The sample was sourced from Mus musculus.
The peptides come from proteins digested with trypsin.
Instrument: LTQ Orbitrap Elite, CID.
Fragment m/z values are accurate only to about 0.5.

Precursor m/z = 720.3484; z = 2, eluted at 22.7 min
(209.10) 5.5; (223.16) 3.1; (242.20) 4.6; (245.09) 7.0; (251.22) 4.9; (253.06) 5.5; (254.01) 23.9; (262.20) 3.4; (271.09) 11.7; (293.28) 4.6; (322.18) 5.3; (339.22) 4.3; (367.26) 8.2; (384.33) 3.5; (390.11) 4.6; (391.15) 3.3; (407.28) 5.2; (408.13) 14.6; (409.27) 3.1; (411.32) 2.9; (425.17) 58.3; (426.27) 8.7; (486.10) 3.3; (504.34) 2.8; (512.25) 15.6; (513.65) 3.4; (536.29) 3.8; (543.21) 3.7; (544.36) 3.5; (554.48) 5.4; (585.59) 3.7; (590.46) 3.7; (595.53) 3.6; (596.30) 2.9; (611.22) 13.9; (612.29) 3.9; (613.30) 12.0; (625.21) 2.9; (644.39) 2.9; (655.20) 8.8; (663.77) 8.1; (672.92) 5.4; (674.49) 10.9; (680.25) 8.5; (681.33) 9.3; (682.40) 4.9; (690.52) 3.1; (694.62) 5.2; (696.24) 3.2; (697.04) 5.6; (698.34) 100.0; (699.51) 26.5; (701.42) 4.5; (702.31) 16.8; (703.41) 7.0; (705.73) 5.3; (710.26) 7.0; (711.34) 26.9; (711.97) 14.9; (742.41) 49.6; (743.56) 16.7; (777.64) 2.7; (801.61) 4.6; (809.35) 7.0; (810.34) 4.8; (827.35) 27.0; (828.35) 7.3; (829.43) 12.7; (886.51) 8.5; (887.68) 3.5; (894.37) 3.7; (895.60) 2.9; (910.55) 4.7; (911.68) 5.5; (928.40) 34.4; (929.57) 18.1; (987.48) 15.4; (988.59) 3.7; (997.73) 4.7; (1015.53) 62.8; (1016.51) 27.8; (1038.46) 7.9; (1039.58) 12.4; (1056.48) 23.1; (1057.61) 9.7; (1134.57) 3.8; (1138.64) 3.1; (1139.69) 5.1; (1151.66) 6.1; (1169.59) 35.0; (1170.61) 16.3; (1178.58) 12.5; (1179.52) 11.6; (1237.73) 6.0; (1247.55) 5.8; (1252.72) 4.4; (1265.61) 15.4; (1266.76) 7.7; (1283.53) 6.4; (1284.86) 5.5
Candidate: (cam)-GRLQTESGEYSR
Estimated confidence: 90%
PTMs: carbamidomethylation on the N-terminus
Molecular formula: C58H94N20O23
Mass error: +1.5 ppm
Backbone bonds with an ion: 10 of 11
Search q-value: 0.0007
Measured neutral mass: 1438.682 Da
Order not shown by the fragments: G1-R2
Assigned peaks:
mz,ion
698.34,y6
1015.53,b9
425.17,y3
742.41,b6
1169.59,y10
928.40,y8
1016.51,b9 isotope
827.35,y7
711.34,parent-H2O(2+)
699.51,y6 isotope
254.01,b2-NH3
1056.48,y9
929.57,y8 isotope
743.56,b6 isotope
1170.61,y10 isotope
512.25,b4
987.48,a9
1265.61,b11
408.13,y3-NH3
611.22,y5
829.43,b7
1178.58,b10
613.30,b5
271.09,b2
1179.52,b10 isotope
1057.61,y9 isotope
681.33,y6-NH3
426.27,y3 isotope
886.51,b8
680.25,y6-H2O
367.26,b3-NH3
1038.46,y9-H2O
1266.76,b11 isotope
828.35,y7 isotope
809.35,y7-H2O
1247.55,b11-H2O
407.28,y3-H2O
682.40,y6-NH3 isotope
612.29,y5 isotope
536.29,y4-H2O
384.33,b3
887.68,b8 isotope
262.20,y2
409.27,y3-NH3 isotope